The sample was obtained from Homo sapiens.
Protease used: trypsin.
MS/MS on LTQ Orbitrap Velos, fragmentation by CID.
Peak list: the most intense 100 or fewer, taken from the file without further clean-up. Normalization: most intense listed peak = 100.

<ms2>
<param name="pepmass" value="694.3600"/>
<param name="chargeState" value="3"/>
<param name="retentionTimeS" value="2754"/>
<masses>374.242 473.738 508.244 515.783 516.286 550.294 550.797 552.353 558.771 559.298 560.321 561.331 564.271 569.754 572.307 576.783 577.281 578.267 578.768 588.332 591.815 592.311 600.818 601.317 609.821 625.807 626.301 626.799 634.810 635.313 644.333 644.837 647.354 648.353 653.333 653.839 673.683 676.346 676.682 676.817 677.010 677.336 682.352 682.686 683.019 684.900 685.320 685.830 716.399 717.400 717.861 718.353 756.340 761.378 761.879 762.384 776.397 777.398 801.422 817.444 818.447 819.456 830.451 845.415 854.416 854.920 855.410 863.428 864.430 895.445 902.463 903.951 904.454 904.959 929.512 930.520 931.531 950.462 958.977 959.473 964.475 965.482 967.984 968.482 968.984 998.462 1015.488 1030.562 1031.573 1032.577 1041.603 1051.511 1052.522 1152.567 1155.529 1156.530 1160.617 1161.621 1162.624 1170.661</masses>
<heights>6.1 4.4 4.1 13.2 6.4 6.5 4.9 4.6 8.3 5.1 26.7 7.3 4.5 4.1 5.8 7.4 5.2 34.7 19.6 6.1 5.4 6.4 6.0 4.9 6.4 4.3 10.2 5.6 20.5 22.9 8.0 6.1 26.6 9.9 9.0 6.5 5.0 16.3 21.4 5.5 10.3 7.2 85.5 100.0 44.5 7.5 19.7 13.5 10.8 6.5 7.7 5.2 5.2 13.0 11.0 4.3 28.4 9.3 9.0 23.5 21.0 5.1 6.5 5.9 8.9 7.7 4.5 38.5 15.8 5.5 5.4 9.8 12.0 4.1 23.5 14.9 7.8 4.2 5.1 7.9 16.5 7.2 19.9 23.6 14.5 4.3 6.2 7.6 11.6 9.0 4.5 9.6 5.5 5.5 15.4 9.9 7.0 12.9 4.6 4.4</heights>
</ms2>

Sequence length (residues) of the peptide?
It contains 19 residues.

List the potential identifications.
KPTEFIGGVTSTSQ[Deamidated]SWVQK
Confidence: firm, 99%

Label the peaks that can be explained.
y3 (374.242); y8-H2O++ (473.738); b10++ (515.783); b10++ isotope (516.286); b11-H2O++ (550.294); b11-H2O++ isotope (550.797); b11++ (559.298); y4 (560.321); y10++ (576.783); y10++ isotope (577.281); b12-H2O++ (600.818); b12-H2O++ isotope (601.317); b12++ (609.821); b13-H2O++ (644.333); b13-H2O++ isotope (644.837); y5 (647.354); y5 isotope (648.353); b13++ (653.333); b13++ isotope (653.839); b6 (716.399); b6 isotope (717.400); b14++ (717.861); b15++ (761.378); b15++ isotope (761.879); b15++ 2nd isotope (762.384); y6 (776.397); y6 isotope (777.398); b8 (830.451); y7-H2O (845.415); b16++ (854.416); b16++ isotope (854.920); y7 (863.428); y7 isotope (864.430); b17-NH3++ (895.445); b17++ (903.951); b17++ isotope (904.454); b17++ 2nd isotope (904.959); b9 (929.512); b9 isotope (930.520); b9 2nd isotope (931.531); b18-H2O++ (958.977); b18-NH3++ (959.473); y8 (964.475); y8 isotope (965.482); b18++ (967.984); b18++ isotope (968.482); b18++ 2nd isotope (968.984); b10 (1030.562); y9 (1051.511); y9 isotope (1052.522); y10 (1152.567)

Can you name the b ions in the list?
b6, b8, b9, b10, b11, b12, b13, b14, b15, b16, b17 and b18.

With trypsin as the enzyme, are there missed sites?
No site was missed.

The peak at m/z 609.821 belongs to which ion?
Identity of m/z 609.821: b12++ - the first 12 residues (KPTEFIGGVTST), charge 2+.

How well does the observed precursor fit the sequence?
With a calculated m/z of 694.3565, the error comes to +5.0 ppm.